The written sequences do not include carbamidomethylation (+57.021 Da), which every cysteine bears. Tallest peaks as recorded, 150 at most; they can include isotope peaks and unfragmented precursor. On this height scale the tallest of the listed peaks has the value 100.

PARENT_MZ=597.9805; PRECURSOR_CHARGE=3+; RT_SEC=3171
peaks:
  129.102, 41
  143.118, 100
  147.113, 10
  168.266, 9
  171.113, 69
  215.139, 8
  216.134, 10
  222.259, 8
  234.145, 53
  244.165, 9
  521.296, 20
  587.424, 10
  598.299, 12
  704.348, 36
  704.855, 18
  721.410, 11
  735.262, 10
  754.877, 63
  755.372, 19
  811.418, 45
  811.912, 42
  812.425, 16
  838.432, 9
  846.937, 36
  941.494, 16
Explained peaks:
y1: 147.113
y2: 234.145
y5: 521.296
y7: 721.410
y9: 941.494
y13 2+: 704.348
y14 2+: 754.877
y15 2+: 811.418
y16 2+: 846.937
b2: 171.113
y1-H2O: 129.102
y2-H2O: 216.134
y16-NH3 2+: 838.432
a2: 143.118
internal LT: 215.139
y13 2+ isotope: 704.855
y14 2+ isotope: 755.372
y15 2+ isotope: 811.912
ID: VALTSQNHGYTVSSISK
Probability: 99%
Competing matches: nothing close
Precursor mass error: +1.9 ppm
Backbone bonds with an ion: 9 of 16
Protein match: Carbamoyl phosphate synthase pyrimidine-specific small chain (pyrAA, P25993)
Species: Bacillus subtilis

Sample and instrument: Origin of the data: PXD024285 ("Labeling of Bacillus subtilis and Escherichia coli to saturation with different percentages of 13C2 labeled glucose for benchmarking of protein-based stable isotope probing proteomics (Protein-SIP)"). The study covers Escherichia coli and Bacillus subtilis subsp. subtilis 6051-HGW. Sample details: strain: ATCC 6051; material: cells; medium: Bacillus minimal medium with glucose; treatment: glucose-2-13C labeling; dose: 0% 13C2 glucose (natural abundance). Protease: trypsin. Run on Q Exactive Plus, fragmented with HCD.